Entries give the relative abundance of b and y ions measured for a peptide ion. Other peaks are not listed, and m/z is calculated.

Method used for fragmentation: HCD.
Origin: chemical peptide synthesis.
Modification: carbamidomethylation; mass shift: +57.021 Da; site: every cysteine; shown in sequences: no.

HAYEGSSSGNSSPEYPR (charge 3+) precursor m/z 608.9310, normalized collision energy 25
- [175.119,1%] y1
- [209.103,8%] b2
- [272.172,15%] y2
- [323.135,2%] b6^2
- [331.169,44%] y5^2
- [372.167,3%] b3
- [374.685,8%] y6^2
- [418.201,2%] y7^2
- [435.235,8%] y3
- [495.699,3%] b10^2
- [501.209,5%] b4
- [539.215,24%] b11^2
- [558.231,5%] b5
- [564.278,5%] y4
- [582.731,2%] b12^2
- [645.263,10%] b6
- [661.330,100%] y5
- [732.295,11%] b7
- [748.362,27%] y6
- [819.327,8%] b8
- [835.394,16%] y7
- [876.348,10%] b9
- [949.437,6%] y8
- [990.391,9%] b10
- [1006.459,4%] y9
- [1077.423,5%] b11
- [1093.491,1%] y10
- [1164.455,6%] b12

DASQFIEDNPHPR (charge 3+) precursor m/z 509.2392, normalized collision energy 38
- [175.119,19%] y1
- [187.071,64%] b2
- [205.119,8%] y3^2
- [253.645,23%] y4^2
- [272.172,100%] y2
- [274.103,10%] b3
- [310.667,5%] y5^2
- [368.180,6%] y6^2
- [402.162,2%] b4
- [409.231,20%] y3
- [432.702,10%] y7^2
- [489.244,13%] y8^2
- [506.283,90%] y4
- [549.230,3%] b5
- [562.778,3%] y9^2
- [620.326,68%] y5
- [735.353,45%] y6
- [864.396,83%] y7
- [977.480,23%] y8
- [1124.548,14%] y9

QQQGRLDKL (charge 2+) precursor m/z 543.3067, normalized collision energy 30
- [132.102,24%] y1
- [257.124,48%] b2
- [260.197,71%] y2
- [415.248,12%] y7^2
- [477.759,73%] b8^2
- [479.277,15%] y8^2
- [701.430,51%] y6
- [826.417,38%] b7
- [829.489,100%] y7

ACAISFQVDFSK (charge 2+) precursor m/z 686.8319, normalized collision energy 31
- [147.113,7%] y1
- [232.075,77%] b2
- [234.145,11%] y2
- [303.112,100%] b3
- [381.213,17%] y3
- [416.196,9%] b4
- [496.240,28%] y4
- [503.228,2%] b5
- [595.309,20%] y5
- [651.313,2%] y11^2
- [723.367,14%] y6
- [870.436,29%] y7
- [957.468,98%] y8
- [1070.552,40%] y9
- [1141.589,53%] y10

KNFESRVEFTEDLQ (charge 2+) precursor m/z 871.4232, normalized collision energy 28
- [147.076,52%] y1
- [260.160,22%] y2
- [619.812,4%] b10^2
- [684.333,13%] b11^2
- [741.847,100%] b12^2
- [798.389,83%] b13^2
- [990.500,13%] b8
- [1137.569,9%] b9
- [1223.590,4%] y10
- [1367.659,4%] b11
- [1482.686,9%] b12

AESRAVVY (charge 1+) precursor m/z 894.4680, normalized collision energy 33
- [201.087,6%] b2
- [281.150,4%] y2
- [444.220,30%] b4
- [515.257,8%] b5
- [607.356,4%] y5
- [614.326,14%] b6
- [694.388,100%] y6
- [713.394,29%] b7

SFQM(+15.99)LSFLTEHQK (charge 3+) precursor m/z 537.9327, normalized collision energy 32
- [147.113,6%] y1
- [235.108,35%] b2
- [275.171,17%] y2
- [321.664,11%] y5^2
- [363.166,11%] b3
- [378.206,7%] y6^2
- [412.230,35%] y3
- [451.740,8%] y7^2
- [495.256,19%] y8^2
- [510.202,15%] b4
- [541.273,26%] y4
- [551.798,20%] y9^2
- [623.286,8%] b5
- [625.316,20%] y10^2
- [642.321,100%] y5
- [689.345,15%] y11^2
- [710.318,5%] b6
- [755.405,61%] y6
- [857.386,2%] b7
- [902.473,40%] y7
- [989.505,46%] y8
- [1102.589,24%] y9

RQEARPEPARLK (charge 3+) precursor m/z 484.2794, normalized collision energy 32
- [147.113,11%] y1
- [260.197,6%] y2
- [285.167,11%] b2
- [292.698,9%] y5^2
- [321.178,80%] b5^2
- [369.704,3%] b6^2
- [405.745,5%] y7^2
- [414.210,81%] b3
- [434.225,71%] b7^2
- [482.752,3%] b8^2
- [485.247,22%] b4
- [518.270,16%] b9^2
- [519.314,100%] y9^2
- [583.836,18%] y10^2
- [584.388,95%] y5
- [596.321,9%] b10^2
- [641.348,3%] b5
- [647.865,35%] y11^2
- [652.863,4%] b11^2
- [713.430,3%] y6
- [810.483,61%] y7

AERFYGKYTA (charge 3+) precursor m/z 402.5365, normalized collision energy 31
- [179.098,13%] b3^2
- [191.103,60%] y2
- [201.087,22%] b2
- [354.166,15%] y3
- [357.188,100%] b3
- [482.261,12%] y4
- [503.261,17%] y8^2
- [504.257,52%] b4
- [508.253,19%] b8^2
- [539.282,44%] y5
- [558.777,23%] b9^2
- [567.783,24%] y9^2
- [667.320,13%] b5
- [724.341,23%] b6
- [852.436,17%] b7

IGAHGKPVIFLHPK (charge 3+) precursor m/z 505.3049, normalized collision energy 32
- [147.113,14%] y1
- [171.113,23%] b2
- [242.150,4%] b3
- [244.166,100%] y2
- [282.666,3%] b6^2
- [321.192,9%] y5^2
- [331.193,12%] b7^2
- [377.734,6%] y6^2
- [379.209,19%] b4
- [380.727,45%] b8^2
- [381.224,31%] y3
- [436.230,10%] b5
- [437.269,18%] b9^2
- [475.795,18%] y8^2
- [494.309,21%] y4
- [510.803,7%] b10^2
- [539.842,2%] y9^2
- [564.325,26%] b6
- [567.345,4%] b11^2
- [568.353,9%] y10^2
- [635.875,24%] b12^2
- [636.882,27%] y11^2
- [641.377,88%] y5
- [661.378,4%] b7
- [672.401,6%] y12^2
- [700.912,42%] y13^2
- [754.461,62%] y6
- [760.446,27%] b8
- [853.529,10%] y7
- [873.531,5%] b9
- [950.582,28%] y8
- [1020.599,9%] b10
- [1078.677,2%] y9
- [1133.683,12%] b11
- [1135.699,6%] y10

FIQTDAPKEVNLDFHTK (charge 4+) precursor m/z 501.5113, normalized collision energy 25
- [147.113,5%] y1
- [248.160,20%] y2
- [261.160,90%] b2
- [266.648,25%] y4^2
- [324.161,10%] y5^2
- [380.703,20%] y6^2
- [385.219,10%] y3
- [389.218,20%] b3
- [437.725,10%] y7^2
- [443.238,10%] y11^3
- [466.917,20%] y12^3
- [487.259,5%] y8^2
- [505.260,5%] y13^3
- [515.764,5%] b9^2
- [532.288,45%] y4
- [538.942,35%] y14^3
- [565.298,5%] b10^2
- [581.628,100%] y15^3
- [605.293,10%] b5
- [619.323,20%] y16^3
- [622.320,15%] b11^2
- [647.315,60%] y5
- [664.354,55%] y11^2
- [699.872,20%] y12^2
- [757.386,35%] y13^2
- [760.399,20%] y6
- [807.910,45%] y14^2
- [874.442,10%] y7

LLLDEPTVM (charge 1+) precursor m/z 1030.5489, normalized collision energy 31
- [150.058,3%] y1
- [227.175,32%] b2
- [249.127,24%] y2
- [340.259,6%] b3
- [350.174,6%] y3
- [447.227,100%] y4
- [455.286,17%] b4
- [576.270,4%] y5
- [584.329,14%] b5
- [681.382,2%] b6
- [782.429,3%] b7
- [881.498,4%] b8

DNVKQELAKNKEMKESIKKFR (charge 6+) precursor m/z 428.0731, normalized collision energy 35
- [175.119,57%] y1
- [225.645,13%] y3^2
- [229.124,2%] b4^2
- [230.077,39%] b2
- [260.169,3%] y6^3
- [289.692,24%] y4^2
- [303.184,2%] y7^3
- [322.187,83%] y2
- [329.146,5%] b3
- [345.882,2%] y8^3
- [346.234,6%] y5^2
- [389.562,25%] y9^3
- [389.750,33%] y6^2
- [432.576,3%] y10^3
- [450.282,100%] y3
- [454.272,26%] y7^2
- [457.241,6%] b4
- [475.275,12%] y11^3
- [513.289,27%] y12^3
- [518.319,36%] y8^2
- [555.987,29%] y13^3
- [570.804,3%] b10^2
- [578.377,44%] y4
- [579.666,38%] y14^3
- [583.839,32%] y9^2
- [617.361,10%] y15^3
- [648.361,23%] y10^2
- [660.375,7%] y16^3
- [691.461,4%] y5
- [703.061,4%] y17^3
- [712.408,14%] y11^2
- [714.342,2%] b6
- [769.430,16%] y12^2
- [778.493,15%] y6
- [833.477,3%] y13^2
- [868.996,2%] y14^2
- [907.536,14%] y7
- [1166.671,2%] y9
- [1167.670,2%] y19^2

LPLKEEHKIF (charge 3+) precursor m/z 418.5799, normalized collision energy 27
- [166.086,13%] y1
- [211.144,8%] b2
- [279.170,6%] y2
- [337.187,2%] y5^2
- [407.265,3%] y3
- [465.756,11%] y7^2
- [488.285,45%] b8^2
- [522.298,23%] y8^2
- [544.324,4%] y4
- [544.827,3%] b9^2
- [570.824,100%] y9^2
- [673.367,1%] y5
- [802.409,6%] y6
- [930.504,8%] y7
- [1043.588,2%] y8